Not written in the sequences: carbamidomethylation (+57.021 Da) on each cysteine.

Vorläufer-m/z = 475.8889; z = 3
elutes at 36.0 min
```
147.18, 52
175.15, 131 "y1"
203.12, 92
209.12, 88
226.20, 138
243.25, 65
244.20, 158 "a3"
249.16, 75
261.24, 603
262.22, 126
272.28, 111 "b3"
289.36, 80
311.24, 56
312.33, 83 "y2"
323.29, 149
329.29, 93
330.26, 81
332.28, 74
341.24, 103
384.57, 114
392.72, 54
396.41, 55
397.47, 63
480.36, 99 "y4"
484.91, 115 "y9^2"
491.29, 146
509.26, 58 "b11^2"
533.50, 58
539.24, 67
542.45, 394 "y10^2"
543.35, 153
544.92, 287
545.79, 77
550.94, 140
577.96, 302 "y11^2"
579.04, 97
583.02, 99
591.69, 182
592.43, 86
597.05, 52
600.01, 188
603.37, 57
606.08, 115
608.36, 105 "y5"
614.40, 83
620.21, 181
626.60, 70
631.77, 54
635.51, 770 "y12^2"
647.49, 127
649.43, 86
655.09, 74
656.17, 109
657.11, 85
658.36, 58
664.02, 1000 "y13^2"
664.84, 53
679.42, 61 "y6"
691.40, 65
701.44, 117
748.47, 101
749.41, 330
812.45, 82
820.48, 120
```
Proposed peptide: VGDADAAM[+15.9949]AQAPHR
ID confidence: 0.99
Modified residues: oxidation on M8 | Chemical formula: C57H92N20O21S | Monoisotopic mass: 1424.6467 Da | Error: -1.3 ppm | Matched intensity: 37% | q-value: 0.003 | Species: Bdellovibrio bacteriovorus | Observed mass: 1424.645 Da

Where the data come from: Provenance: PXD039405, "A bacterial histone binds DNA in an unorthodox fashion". Sample conditions: organism: Bdellovibrio bacteriovorus; material: cells; extract: sucrose gradient top fraction (soluble cytosolic proteins); method: LTQ Orbitrap Velos, CID, 120 min stepped gradient. The proteins underwent trypsin digestion. How were the ions fragmented? By CID. MS2 resolution: low (0.5 m/z tolerance).